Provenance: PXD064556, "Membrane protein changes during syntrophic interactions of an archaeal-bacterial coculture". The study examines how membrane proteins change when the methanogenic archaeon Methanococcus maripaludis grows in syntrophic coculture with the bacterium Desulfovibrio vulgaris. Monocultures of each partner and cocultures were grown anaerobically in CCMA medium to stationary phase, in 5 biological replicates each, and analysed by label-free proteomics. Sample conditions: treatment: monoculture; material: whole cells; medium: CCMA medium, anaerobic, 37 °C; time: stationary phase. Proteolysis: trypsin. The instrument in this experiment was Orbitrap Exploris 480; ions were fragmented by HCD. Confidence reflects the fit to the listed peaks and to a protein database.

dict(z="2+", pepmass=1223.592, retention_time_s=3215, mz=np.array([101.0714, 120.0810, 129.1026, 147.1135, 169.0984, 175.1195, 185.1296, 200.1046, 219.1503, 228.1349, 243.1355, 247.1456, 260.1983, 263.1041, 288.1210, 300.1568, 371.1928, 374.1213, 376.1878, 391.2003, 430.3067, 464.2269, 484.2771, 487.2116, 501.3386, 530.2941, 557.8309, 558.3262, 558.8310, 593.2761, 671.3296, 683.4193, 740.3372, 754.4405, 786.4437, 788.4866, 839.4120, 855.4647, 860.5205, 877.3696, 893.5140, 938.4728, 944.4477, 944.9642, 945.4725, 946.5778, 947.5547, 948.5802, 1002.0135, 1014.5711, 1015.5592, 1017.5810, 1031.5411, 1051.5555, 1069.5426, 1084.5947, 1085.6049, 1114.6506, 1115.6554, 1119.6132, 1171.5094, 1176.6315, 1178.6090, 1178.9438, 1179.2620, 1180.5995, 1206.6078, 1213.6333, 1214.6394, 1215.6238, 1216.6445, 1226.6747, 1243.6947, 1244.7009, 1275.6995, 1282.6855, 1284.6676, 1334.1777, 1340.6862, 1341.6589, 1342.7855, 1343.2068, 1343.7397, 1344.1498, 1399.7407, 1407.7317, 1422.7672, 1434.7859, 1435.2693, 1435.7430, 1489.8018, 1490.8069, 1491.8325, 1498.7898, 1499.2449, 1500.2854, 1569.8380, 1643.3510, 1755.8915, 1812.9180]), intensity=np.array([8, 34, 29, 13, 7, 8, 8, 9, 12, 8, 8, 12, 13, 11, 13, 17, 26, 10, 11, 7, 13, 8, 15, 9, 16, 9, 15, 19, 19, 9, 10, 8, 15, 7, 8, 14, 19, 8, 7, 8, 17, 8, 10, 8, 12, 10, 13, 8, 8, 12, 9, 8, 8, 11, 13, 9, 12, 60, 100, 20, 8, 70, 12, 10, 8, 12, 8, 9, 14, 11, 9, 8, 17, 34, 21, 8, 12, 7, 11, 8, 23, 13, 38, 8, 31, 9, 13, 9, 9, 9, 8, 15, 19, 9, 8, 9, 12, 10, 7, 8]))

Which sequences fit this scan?
* FDEELGGEFFVGPEPEFFILK (highly likely)

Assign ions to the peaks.
F immonium	120.0810
y1-H2O+	129.1026
y1+	147.1135
y2+	260.1983
b2+	263.1041
b8+	877.3696
y7+	893.5140
y9+	1119.6132
b10+	1171.5094
y10+	1176.6315
y11+	1275.6995
y12+	1422.7672
y13+	1569.8380
y15+	1755.8915
y16+	1812.9180